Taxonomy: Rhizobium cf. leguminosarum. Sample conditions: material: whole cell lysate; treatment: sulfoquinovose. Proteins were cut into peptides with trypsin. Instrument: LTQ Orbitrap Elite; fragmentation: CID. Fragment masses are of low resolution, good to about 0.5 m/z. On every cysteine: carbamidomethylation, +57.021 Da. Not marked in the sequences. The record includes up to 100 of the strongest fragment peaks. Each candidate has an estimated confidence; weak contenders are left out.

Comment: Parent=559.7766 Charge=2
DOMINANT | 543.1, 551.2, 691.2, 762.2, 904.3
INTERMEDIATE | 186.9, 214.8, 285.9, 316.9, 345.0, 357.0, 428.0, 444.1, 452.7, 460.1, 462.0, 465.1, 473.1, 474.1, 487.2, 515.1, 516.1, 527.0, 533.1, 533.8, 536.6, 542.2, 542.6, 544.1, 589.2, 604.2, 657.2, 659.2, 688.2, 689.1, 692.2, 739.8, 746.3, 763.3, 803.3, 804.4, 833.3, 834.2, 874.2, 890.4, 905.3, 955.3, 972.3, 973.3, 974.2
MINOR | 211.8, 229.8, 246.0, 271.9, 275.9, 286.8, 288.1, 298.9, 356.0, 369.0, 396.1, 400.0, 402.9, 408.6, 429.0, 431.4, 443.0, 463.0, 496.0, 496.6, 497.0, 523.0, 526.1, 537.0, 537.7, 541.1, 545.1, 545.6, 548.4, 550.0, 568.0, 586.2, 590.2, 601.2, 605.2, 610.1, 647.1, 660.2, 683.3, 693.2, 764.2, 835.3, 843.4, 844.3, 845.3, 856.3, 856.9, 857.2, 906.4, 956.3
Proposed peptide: DVAAASAAWEK 99%
Chemical formula: C49H75N13O17
Monoisotopic mass: 1117.5404 Da
Mass error: -1.6 ppm
Share of listed intensity explained: 40%
Backbone bonds with an ion: 9 of 10
Observed mass: 1117.539 Da
Order not fixed by the main ion series: D1-V2
Marked peaks:
904.3  y9
691.2  y6
762.2  y7
833.3  y8
428.0  b5
357.0  b4
285.9  b3
905.3  y9+i
533.1  y4
214.8  b2
604.2  y5
452.7  y9^2
763.3  y7+i
692.2  y6+i
834.2  y8+i
515.1  b6
657.2  b8
972.3  b10
462.0  y3
444.1  y3-H2O
568.0  b7-H2O
497.0  b6-H2O
429.0  b5+i
275.9  y2
605.2  y5+i